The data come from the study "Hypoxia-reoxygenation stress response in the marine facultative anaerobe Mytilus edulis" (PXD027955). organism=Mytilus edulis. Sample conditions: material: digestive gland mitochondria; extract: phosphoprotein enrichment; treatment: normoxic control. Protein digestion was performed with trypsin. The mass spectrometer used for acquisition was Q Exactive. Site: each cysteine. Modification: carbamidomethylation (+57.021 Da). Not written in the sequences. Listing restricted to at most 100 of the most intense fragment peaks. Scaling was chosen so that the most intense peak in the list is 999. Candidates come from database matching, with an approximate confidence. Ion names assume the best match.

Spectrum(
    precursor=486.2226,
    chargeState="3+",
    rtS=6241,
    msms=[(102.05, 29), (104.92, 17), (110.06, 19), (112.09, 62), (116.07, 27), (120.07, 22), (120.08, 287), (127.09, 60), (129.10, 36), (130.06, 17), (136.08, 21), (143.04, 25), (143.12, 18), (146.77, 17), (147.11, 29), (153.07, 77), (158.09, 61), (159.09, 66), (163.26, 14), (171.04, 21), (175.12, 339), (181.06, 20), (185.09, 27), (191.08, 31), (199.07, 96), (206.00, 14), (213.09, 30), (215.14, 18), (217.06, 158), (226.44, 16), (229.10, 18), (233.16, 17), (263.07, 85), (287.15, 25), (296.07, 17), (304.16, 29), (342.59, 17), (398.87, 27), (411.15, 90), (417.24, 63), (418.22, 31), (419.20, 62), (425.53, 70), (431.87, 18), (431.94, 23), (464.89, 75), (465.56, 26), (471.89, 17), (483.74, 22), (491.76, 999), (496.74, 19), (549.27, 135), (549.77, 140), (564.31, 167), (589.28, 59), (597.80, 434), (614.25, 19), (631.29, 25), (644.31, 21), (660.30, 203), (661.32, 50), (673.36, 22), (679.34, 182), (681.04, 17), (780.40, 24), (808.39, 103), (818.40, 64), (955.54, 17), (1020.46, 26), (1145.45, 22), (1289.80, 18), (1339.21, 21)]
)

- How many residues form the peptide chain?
  The peptide is 11 residues long.

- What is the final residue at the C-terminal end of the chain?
  Arginine, i.e. R.

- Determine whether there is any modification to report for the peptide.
  Yes. Reportable: oxidation on M1.

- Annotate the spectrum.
  imm E = 102.05 | imm R-NH3 = 112.09 | imm F = 120.08 | y1-NH3 = 158.09 | y1 = 175.12 | internal-DP-CO = 185.09 | b2-CH4SO = 199.07 | internal-DP = 213.09 | b2 = 263.07 | y2 = 304.16 | y9³⁺ = 398.87 | b4-CH4SO = 411.15 | y3 = 417.24 | y6²⁺ = 418.22 | internal-DFR = 419.20 | precursor-CH4SO³⁺ = 464.89 | y7²⁺ = 491.76 | y8²⁺ = 549.27 | y8²⁺ 13C = 549.77 | y4 = 564.31 | y9-NH3²⁺ = 589.28 | y9²⁺ = 597.80 | y5 = 679.34

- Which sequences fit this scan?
  M(+15.99)DPDFRDFLER (firm, 99%)